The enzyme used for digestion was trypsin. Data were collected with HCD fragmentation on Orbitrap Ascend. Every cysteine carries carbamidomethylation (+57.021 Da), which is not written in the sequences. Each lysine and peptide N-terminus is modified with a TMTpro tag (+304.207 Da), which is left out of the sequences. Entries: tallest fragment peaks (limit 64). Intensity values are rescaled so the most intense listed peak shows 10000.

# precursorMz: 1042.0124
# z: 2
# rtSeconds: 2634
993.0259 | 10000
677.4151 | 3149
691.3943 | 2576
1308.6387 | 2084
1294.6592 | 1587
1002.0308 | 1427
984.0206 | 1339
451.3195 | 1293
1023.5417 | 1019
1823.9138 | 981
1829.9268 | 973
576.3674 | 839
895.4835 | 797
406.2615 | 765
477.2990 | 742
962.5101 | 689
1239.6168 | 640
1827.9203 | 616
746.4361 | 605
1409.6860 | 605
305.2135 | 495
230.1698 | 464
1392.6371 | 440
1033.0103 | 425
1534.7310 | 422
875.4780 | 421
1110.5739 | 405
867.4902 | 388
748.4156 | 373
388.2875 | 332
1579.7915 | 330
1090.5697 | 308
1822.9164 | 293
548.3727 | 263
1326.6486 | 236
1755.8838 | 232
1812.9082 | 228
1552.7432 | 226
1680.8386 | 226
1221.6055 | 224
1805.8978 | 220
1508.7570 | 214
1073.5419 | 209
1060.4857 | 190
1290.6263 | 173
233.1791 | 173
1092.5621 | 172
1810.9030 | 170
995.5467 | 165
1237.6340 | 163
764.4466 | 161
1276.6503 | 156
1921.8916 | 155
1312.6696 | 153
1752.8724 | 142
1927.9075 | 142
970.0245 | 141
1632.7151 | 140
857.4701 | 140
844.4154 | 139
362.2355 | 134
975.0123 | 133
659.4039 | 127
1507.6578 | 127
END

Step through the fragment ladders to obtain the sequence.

The 2+ precursor at m/z 1042.0124 corresponds to a neutral mass of 2082.010 Da.

We read the y series from the C-terminus, starting from water plus a proton (19.018):
y1 451.3195: +432.3017 = K(+304.21)
y3 677.4151: +226.0956 = a gap, perhaps E + P
y4 844.4154: +167.0003 = S(+79.97)
y6 1060.4857: +216.0703 = a gap, perhaps D + T, or E + S
y 1392.6371: +332.1514 = a gap of unknown composition
y 1507.6578: +115.0207 = D
From the last y ion up to MH+: 575.36 = a gap of unknown composition

b ions: N-terminus first, starting mass one proton (1.007):
b1 406.2615: +405.2542 = T with the terminal +304.21
b2 477.2990: +71.0375 = A
b3 576.3674: +99.0684 = V
b4 691.3943: +115.0269 = D
b5 748.4156: +57.0213 = G
b6 895.4835: +147.0679 = F
b7 1023.5417: +128.0582 = Q
b8 1110.5739: +87.0322 = S
b9 1239.6168: +129.0429 = E
b 1632.7151: +393.0983 = a gap of unknown composition
From the last b ion up to MH+ less water: 432.29 = K(+304.21)

What the steps support is TAVDGFQSES[Phospho][226.0956 Da]K; they leave the rest open.

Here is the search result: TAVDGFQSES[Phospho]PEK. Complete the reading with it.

226.0956: PE, 226.095 by calculation
The peptide's calculated mass is 2082.017 Da.

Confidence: 99%
Annotation: y1 451.3195, y3 677.4151, y4 844.4154, y6 1060.4857, y9 1392.6371, y10 1507.6578, b1 406.2615, b2 477.2990, b3 576.3674, b4 691.3943, b5 748.4156, b6 895.4835, b7 1023.5417, b8 1110.5739, b9 1239.6168, b12 1632.7151, y3-H2O 659.4039, y4-H3PO4 746.4361, y5-H3PO4 875.4780, y6-H3PO4 962.5101, y7-H3PO4 1090.5697, y8-H3PO4 1237.6340, y9-H3PO4 1294.6592, y10-H3PO4 1409.6860, y11-H3PO4 1508.7570, y12-H3PO4 1579.7915, b8-H2O 1092.5621, b9-H2O 1221.6055, b10-H3PO4 1308.6387, b12-H3PO4 1534.7310, a3 548.3727, a6 867.4902, a7 995.5467, precursor-H3PO4++ 993.0259, precursor-H2O++ 1033.0103, intact tag 305.2135